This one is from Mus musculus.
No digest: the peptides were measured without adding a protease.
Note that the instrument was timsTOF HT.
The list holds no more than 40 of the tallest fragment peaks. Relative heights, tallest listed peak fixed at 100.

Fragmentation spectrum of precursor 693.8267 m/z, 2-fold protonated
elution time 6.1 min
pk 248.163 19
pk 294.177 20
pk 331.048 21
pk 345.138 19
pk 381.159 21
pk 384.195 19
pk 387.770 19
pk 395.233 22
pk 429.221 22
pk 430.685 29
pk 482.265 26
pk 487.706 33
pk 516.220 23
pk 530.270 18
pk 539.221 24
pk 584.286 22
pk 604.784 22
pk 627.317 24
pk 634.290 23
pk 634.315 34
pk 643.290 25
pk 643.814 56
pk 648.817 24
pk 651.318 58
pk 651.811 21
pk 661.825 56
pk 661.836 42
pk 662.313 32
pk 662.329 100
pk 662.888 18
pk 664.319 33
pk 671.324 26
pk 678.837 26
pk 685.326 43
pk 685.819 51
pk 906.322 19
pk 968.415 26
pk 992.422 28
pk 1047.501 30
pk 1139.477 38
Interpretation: RGSQAGGGM(+15.99)SSFKT
Confidence: very likely
Lower-ranked matches: none found
Formula: C55H91N19O21S
Precursor error: +2.2 ppm
Share of listed intensity explained: 24%
Protein match: Seminal vesicle secretory protein 5 (Svs5, P30933)
Residues: 101-114
Measured neutral mass: 1385.639 Da
Residues the ladder does not order: R1-Q4, A5-G8, M9-S10
Explained peaks: y2 = 248.163, y3 = 395.233, b4 = 429.221, y4 = 482.265, b11-H2O(2+) = 487.706, b13(2+) = 634.290, p-CH4SO(2+) = 661.825, b8 = 671.324, b11 = 992.422, b12 = 1139.477